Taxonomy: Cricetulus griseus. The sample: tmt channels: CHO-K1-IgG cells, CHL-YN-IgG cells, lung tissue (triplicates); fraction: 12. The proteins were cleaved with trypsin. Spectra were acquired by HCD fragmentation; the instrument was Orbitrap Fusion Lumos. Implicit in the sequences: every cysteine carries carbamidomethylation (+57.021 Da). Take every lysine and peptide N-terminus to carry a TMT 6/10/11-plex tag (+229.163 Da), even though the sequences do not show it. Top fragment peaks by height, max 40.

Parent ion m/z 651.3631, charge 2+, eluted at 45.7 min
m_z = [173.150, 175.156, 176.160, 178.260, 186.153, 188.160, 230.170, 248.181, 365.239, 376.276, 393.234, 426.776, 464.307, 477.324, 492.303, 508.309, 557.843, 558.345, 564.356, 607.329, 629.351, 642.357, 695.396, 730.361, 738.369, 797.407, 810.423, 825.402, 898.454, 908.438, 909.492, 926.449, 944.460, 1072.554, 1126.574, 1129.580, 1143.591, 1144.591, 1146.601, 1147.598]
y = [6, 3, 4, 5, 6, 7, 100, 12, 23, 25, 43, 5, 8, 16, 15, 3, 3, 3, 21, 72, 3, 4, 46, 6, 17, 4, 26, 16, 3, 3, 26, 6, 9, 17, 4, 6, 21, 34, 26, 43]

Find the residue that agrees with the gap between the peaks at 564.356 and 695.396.
gap=131.040; residue=methionine (M); residue mass=131.040

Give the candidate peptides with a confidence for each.
YVDMSTK (99%)

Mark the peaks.
| m/z | ion |
|---|---|
| 230.17 | tag ion |
| 365.24 | a1 |
| 376.28 | y1 |
| 393.23 | b1 |
| 464.31 | a2 |
| 477.32 | y2 |
| 492.30 | b2 |
| 564.36 | y3 |
| 607.33 | b3 |
| 642.36 | parent-H2O²⁺ |
| 695.40 | y4 |
| 738.37 | b4 |
| 797.41 | a5 |
| 810.42 | y5 |
| 825.40 | b5 |
| 898.45 | a6 |
| 908.44 | b6-H2O |
| 909.49 | y6 |
| 926.45 | b6 |

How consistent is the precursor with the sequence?
The error is +1.1 ppm relative to the theoretical m/z of 651.3624.

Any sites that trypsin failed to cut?
Missed cleavages: none.

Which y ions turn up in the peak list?
y1, y2, y3, y4, y5 and y6.

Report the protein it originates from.
ATP synthase peripheral stalk subunit OSCP, mitochondrial (Atp5po, A0A9J7FYF9), residues 236 to 242; the same sequence is also encoded elsewhere (other genes: 2).